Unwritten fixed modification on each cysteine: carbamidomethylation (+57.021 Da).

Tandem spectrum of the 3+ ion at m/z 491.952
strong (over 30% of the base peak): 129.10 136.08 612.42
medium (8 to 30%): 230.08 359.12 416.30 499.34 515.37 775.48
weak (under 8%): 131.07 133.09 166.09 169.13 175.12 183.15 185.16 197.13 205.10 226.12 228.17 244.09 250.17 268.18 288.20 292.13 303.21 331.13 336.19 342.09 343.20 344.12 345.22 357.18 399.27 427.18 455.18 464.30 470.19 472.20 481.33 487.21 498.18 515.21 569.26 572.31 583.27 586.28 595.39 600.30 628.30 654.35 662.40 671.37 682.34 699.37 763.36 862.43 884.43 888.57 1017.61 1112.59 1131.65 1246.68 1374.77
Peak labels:
288.20 → y2
416.30 → y3
515.37 → y4
612.42 → y5
775.48 → y6
888.57 → y7
1017.61 → y8
1131.65 → y9
1246.68 → y10
1374.77 → y11
228.17 → b2
343.20 → b3
586.28 → b5
699.37 → b6
862.43 → b7
399.27 → y3-NH3
595.39 → y5-NH3
569.26 → b5-NH3
682.34 → b6-NH3
671.37 → a6
169.13 → PV-CO internal
197.13 → PV internal
230.08 → DN internal
244.09 → NE internal
357.18 → NEL internal
359.12 → DNE internal
472.20 → DNEL internal
481.33 → PVKR internal
487.21 → KDNE internal
136.08 → immonium Y
Possible sequences: {"VKDNELYPVKRL": "very high"}
Mods: none
Molecular formula: C67H112N18O19
Monoisotopic mass: 1472.8351 Da
Protein match: Ribosome biogenesis protein BOP1 homolog (Y48B6A.1, Q9U2A9)
Location: 625-636
Observed mass: 1472.834 Da

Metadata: The sample is from Caenorhabditis elegans. Conditions of this sample: strain: syp-4::ha(ie29); gfp::cosa-1(meIs8); genotype: HA-tagged SYP-4, GFP-tagged COSA-1; material: meiotic nuclei from germline; time: young adult (48 hours after L1); medium: peptone-enriched nematode growth medium with E. coli OP50; treatment: bait: anti-HA antibody (SYP-4::HA); extract: anti-HA immunoprecipitation, in-gel digestion. The proteins were cleaved with chymotrypsin.